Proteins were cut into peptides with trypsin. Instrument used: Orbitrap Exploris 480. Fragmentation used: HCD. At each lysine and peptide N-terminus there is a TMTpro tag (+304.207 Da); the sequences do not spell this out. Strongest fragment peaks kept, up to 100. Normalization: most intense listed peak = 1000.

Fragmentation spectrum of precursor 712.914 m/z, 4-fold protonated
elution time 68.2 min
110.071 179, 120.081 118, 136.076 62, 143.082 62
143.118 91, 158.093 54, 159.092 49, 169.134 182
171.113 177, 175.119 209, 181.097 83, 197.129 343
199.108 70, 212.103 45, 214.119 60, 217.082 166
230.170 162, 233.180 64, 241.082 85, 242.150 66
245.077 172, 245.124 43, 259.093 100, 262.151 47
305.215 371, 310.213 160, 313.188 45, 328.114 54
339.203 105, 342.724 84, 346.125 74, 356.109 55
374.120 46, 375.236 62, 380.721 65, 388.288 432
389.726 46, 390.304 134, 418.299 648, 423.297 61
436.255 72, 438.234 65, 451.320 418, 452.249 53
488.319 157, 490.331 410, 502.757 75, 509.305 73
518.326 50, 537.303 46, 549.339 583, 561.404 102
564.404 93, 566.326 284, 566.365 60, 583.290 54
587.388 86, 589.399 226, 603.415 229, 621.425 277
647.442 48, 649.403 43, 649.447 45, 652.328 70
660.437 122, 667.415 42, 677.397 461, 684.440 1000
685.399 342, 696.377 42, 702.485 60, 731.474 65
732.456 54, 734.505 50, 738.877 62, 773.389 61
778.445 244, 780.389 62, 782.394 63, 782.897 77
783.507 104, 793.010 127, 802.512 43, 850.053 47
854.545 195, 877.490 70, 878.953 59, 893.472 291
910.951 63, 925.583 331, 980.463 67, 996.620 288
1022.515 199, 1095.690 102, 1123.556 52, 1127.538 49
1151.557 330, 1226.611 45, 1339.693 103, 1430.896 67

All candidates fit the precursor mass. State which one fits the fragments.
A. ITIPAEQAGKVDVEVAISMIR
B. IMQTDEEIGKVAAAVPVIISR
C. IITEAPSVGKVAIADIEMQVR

B, i.e. IMQTDEEIGKVAAAVPVIISR.

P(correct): 99%
What each peak is:
mz,ion
143.08,internal-AA
143.12,internal-IG-CO
158.09,y1-NH3
169.13,internal-VP-CO
171.11,internal-IG
175.12,y1
197.13,internal-VP
214.12,internal-AAA
217.08,internal-TD
241.08,internal-EE-H2O
242.15,internal-VAA
245.08,internal-DE
245.12,y2-NH3
259.09,internal-EE
262.15,y2
305.22,intact tag
310.21,internal-PVI
313.19,internal-VAAA
328.11,internal-TDE-H2O
339.20,internal-AAVP
342.72,y6 2+
346.13,internal-TDE
356.11,internal-DEE-H2O
374.12,internal-DEE
375.24,y3
390.30,a1
418.30,b1
423.30,internal-PVII
488.32,y4
490.33,internal-GK
549.34,b2
587.39,y5
589.40,internal-GKV
603.42,internal-IGK
649.40,a3
660.44,internal-GKVA
667.42,y6-NH3
677.40,b3
684.44,y6
702.49,internal-IGKV
732.46,internal-EIGK
778.45,b4
783.51,y7
793.01,y13 2+
854.55,y8
877.49,b10 2+
893.47,b5
925.58,y9
996.62,y10
1022.52,b6
1095.69,y11
1123.56,a7
1151.56,b7